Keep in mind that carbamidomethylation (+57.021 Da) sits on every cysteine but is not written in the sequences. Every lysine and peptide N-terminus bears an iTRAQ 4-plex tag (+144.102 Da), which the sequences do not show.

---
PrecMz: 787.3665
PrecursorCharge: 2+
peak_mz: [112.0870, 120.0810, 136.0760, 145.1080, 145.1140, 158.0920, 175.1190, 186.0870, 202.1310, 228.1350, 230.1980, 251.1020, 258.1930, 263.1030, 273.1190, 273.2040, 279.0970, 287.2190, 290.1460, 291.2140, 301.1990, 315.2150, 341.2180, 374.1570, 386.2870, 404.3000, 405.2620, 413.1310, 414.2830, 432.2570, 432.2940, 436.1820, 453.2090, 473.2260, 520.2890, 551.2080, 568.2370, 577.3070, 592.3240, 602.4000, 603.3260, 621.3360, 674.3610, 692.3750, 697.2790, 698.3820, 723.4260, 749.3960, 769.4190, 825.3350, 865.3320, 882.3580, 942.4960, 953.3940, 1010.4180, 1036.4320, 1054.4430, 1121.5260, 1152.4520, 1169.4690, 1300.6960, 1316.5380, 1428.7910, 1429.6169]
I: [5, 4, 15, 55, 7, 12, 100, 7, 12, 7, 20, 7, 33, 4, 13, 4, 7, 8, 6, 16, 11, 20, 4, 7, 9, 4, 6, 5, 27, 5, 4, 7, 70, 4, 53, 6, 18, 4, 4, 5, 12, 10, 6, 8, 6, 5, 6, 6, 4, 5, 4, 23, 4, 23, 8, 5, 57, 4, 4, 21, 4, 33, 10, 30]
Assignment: LFDTAGQEDYDR
Match confidence: 99%
Chemical formula: C65[13C]3H100N17[15N]O25
Theoretical neutral mass: 1572.7178 Da
Precursor error: +0.4 ppm
Bond coverage: 11 of 11
Observed mass: 1572.718 Da
Ion assignments: 112.09 = imm(R-NH3) | 120.08 = imm(F) | 136.08 = imm(Y) | 145.11 = cleaved tag | 158.09 = y1-NH3 | 175.12 = y1 | 186.09 = internal-GQ | 230.20 = a1 | 251.10 = internal-DY-CO | 258.19 = b1 | 263.10 = internal-FD | 273.12 = y2-NH3 | 279.10 = internal-DY | 290.15 = y2 | 405.26 = b2 | 436.18 = y3-NH3 | 453.21 = y3 | 520.29 = b3 | 551.21 = y4-NH3 | 568.24 = y4 | 603.33 = b4-H2O | 621.34 = b4 | 674.36 = b5-H2O | 692.38 = b5 | 697.28 = y5 | 749.40 = b6 | 825.34 = y6 | 865.33 = y7-NH3 | 882.36 = y7 | 953.39 = y8 | 1036.43 = y9-H2O | 1054.44 = y9 | 1121.53 = b9 | 1152.45 = y10-NH3 | 1169.47 = y10 | 1316.54 = y11

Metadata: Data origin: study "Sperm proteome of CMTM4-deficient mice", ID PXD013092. Taxonomy: Mus musculus. Experimental condition: material: sperm; itraq mix: Cmtm4 knockout and wild type. Cleavage enzyme: trypsin. Note that the instrument was Q Exactive.